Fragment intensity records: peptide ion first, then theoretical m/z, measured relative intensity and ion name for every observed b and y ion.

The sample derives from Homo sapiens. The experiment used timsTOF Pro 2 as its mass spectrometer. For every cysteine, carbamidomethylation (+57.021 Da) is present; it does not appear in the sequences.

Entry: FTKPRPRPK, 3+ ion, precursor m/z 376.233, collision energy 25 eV
<pre>
244.17=36.6 y2+
375.74=48.5 y6++
439.79=100.0 y7++
490.31=10.9 y8++
497.32=56.4 y4+
750.47=9.9 y6+
</pre>

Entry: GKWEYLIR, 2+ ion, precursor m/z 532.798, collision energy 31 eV
<pre>
288.20=28.6 y2+
372.20=26.4 b3+
401.29=7.1 y3+
501.25=54.3 b4+
564.35=86.4 y4+
693.39=47.9 y5+
879.47=100.0 y6+
890.48=20.0 b7+
</pre>

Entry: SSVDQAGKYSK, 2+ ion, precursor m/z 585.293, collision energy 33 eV
<pre>
389.17=62.8 b4+
397.21=61.5 y3+
525.30=60.3 y4+
582.32=53.9 y5+
653.36=100.0 y6+
781.42=44.9 y7+
896.45=28.2 y8+
936.44=79.5 b9+
995.52=69.2 y9+
</pre>

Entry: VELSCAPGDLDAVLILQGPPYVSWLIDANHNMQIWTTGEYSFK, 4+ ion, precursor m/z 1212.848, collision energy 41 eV
<pre>
342.20=16.2 b3+
589.27=16.2 b5+
660.30=14.7 b6+
831.39=16.2 y7+
929.40=19.1 b9+
1042.49=33.8 b10+
1157.51=16.2 b11+
1231.60=39.7 y10+
1440.70=17.7 b14+
1499.22=100.0 y25++
1527.73=29.4 y26++
1553.79=51.5 b15+
1591.76=36.8 y27++
1648.30=32.3 y28++
1666.87=70.6 b16+
</pre>

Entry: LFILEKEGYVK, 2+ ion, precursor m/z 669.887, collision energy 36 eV
<pre>
246.18=38.1 y2+
261.16=100.0 b2+
374.24=55.2 b3+
409.24=9.5 y3+
466.27=35.2 y4+
595.31=52.4 y5+
616.37=40.9 b5+
723.40=61.9 y6+
852.45=9.5 y7+
965.53=86.7 y8+
1078.61=51.4 y9+
1093.59=34.3 b9+
1225.68=25.7 y10+
</pre>